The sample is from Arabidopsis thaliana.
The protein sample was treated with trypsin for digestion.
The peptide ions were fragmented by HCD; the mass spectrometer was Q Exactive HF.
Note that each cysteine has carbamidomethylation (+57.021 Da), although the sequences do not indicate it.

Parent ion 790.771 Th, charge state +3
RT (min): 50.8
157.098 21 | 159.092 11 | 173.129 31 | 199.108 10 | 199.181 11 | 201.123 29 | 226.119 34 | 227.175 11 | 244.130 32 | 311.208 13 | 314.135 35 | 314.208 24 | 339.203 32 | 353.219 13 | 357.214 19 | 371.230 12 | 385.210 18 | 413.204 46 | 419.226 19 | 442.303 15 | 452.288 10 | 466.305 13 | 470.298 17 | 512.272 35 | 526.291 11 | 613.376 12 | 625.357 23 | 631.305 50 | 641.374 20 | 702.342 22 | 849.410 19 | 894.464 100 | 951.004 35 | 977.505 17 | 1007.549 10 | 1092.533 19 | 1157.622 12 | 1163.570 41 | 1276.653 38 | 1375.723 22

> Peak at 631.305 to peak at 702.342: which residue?
A residue mass of 71.037, that of alanine (A), matches the observed gap of 71.037.

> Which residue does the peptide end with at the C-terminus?
Lysine, i.e. K.

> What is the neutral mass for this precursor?
Taking the proton mass 1.00728 off the m/z and then multiplying by 3 gives 2369.291 Da.

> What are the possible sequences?
1. GVSLLLPTDVVIADKFAPDANSK 99%

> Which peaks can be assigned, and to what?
{"b2": 157.098, "int SL-CO": 173.129, "int PT": 199.108, "int LL-CO": 199.181, "int SL": 201.123, "b3-H2O": 226.119, "int LL": 227.175, "b3": 244.130, "int PTD": 314.135, "int SLL": 314.208, "b4-H2O": 339.203, "b4": 357.214, "int PTDV": 413.204, "y4": 419.226, "a5": 442.303, "b5-H2O": 452.288, "b5": 470.298, "int PTDVV": 512.272, "int PTDVVI": 625.357, "y6": 631.305, "y7": 702.342, "y8": 849.410, "y17²⁺": 894.464, "y18²⁺": 951.004, "y9": 977.505, "y19²⁺": 1007.549, "y10": 1092.533, "y11": 1163.570, "y12": 1276.653, "y13": 1375.723}

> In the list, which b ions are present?
b2, b3, b4 and b5.

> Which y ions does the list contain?
y4, y6, y7, y8, y9, y10, y11, y12, y13, y17, y18 and y19.

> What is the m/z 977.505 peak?
For m/z 977.505, the assignment is y9: the last 9 residues (KFAPDANSK), charge 1+.

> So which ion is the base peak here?
The m/z 894.464 peak is y17²⁺, meaning the last 17 residues (PTDVVIADKFAPDANSK), charge 2+.